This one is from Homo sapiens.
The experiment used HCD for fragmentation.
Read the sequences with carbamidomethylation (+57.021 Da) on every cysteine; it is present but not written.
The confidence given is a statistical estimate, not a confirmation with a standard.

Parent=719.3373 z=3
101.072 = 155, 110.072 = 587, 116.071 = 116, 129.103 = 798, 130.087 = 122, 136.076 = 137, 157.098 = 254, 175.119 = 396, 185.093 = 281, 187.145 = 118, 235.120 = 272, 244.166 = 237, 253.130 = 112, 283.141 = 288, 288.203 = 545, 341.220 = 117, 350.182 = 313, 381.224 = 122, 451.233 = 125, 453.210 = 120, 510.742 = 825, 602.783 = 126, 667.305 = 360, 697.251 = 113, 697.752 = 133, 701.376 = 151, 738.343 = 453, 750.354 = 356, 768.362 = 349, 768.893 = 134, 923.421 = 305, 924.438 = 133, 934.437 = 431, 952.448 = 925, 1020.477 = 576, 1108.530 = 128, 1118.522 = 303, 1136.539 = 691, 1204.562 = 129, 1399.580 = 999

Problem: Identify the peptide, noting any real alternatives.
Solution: EPRPNSSPSPSPGQASETPHP
Match confidence: confident

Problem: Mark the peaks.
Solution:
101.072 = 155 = imm Q, 110.072 = 587 = imm H, 116.071 = 116 = y1, 129.103 = 798 = unknown, 130.087 = 122 = unknown, 136.076 = 137 = unknown, 157.098 = 254 = internal SP-28, 175.119 = 396 = unknown, 185.093 = 281 = internal SP, 187.145 = 118 = unknown, 235.120 = 272 = y2-18, 244.166 = 237 = unknown, 253.130 = 112 = y2, 283.141 = 288 = internal PGQ, 288.203 = 545 = unknown, 341.220 = 117 = unknown, 350.182 = 313 = y3, 381.224 = 122 = unknown, 451.233 = 125 = y4, 453.210 = 120 = y9-18^2+, 510.742 = 825 = y10^2+, 602.783 = 126 = y12^2+, 667.305 = 360 = y6, 697.251 = 113 = unknown, 697.752 = 133 = unknown, 701.376 = 151 = unknown, 738.343 = 453 = y7, 750.354 = 356 = b7-18, 768.362 = 349 = b7, 768.893 = 134 = unknown, 923.421 = 305 = y9, 924.438 = 133 = unknown, 934.437 = 431 = b9-18, 952.448 = 925 = b9, 1020.477 = 576 = y10, 1108.530 = 128 = unknown, 1118.522 = 303 = b11-18, 1136.539 = 691 = b11, 1204.562 = 129 = y12, 1399.580 = 999 = unknown